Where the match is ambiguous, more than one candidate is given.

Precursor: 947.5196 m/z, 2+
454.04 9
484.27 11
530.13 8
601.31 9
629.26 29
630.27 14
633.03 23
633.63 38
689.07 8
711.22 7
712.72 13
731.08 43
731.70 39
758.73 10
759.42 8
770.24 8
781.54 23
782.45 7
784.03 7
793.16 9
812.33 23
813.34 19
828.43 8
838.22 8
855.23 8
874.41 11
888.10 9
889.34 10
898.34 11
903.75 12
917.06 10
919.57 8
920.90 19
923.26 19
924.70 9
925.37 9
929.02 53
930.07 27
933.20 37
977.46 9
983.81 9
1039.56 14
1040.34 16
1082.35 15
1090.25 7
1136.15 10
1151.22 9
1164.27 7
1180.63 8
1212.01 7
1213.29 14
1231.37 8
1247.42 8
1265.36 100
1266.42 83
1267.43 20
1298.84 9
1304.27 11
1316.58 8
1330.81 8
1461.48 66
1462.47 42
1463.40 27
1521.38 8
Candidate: FGEVPVPEVQPDQVLIK, 90%
Mods: none | Chemical formula: C88H140N20O26 | Monoisotopic mass: 1893.0248 Da | Intensity explained: 44% | Source protein: Enoyl reductase (ER) domain-containing protein (KP509_05G034600, A0A8T2UMV8) | Protein's organism: Ceratopteris richardii | Precursor neutral mass: 1893.025 Da | Order not shown by the fragments: F1-V4, P7-E8, V9-Q10, P11-V14, L15-K17
Assignments:
454.04 9 ?
484.27 11 ?
530.13 8 b5+
601.31 9 a6+
629.26 29 b6+
630.27 14 b6+ isotope
633.03 23 ?
633.63 38 y11++
689.07 8 ?
711.22 7 ?
712.72 13 ?
731.08 43 y13++
731.70 39 ?
758.73 10 ?
759.42 8 ?
770.24 8 ?
781.54 23 ?
782.45 7 ?
784.03 7 ?
793.16 9 ?
812.33 23 y7+
813.34 19 ?
828.43 8 ?
838.22 8 b8-NH3+
855.23 8 b8+
874.41 11 ?
888.10 9 ?
889.34 10 ?
898.34 11 ?
903.75 12 ?
917.06 10 ?
919.57 8 ?
920.90 19 ?
923.26 19 ?
924.70 9 ?
925.37 9 ?
929.02 53 ?
930.07 27 ?
933.20 37 ?
977.46 9 ?
983.81 9 ?
1039.56 14 y9+
1040.34 16 ?
1082.35 15 b10+
1090.25 7 ?
1136.15 10 ?
1151.22 9 ?
1164.27 7 ?
1180.63 8 ?
1212.01 7 ?
1213.29 14 ?
1231.37 8 ?
1247.42 8 ?
1265.36 100 y11+
1266.42 83 y11+ isotope
1267.43 20 ?
1298.84 9 ?
1304.27 11 ?
1316.58 8 ?
1330.81 8 ?
1461.48 66 y13+
1462.47 42 y13+ isotope
1463.40 27 ?
1521.38 8 b14+

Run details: Origin (species): Ceratopteris richardii. The sample: run type: fraction series; material: frond extract; extract: native extract, size exclusion chromatography. The sample was digested using trypsin. Instrument used: Orbitrap Fusion. Fragment tolerance: 0.5 m/z.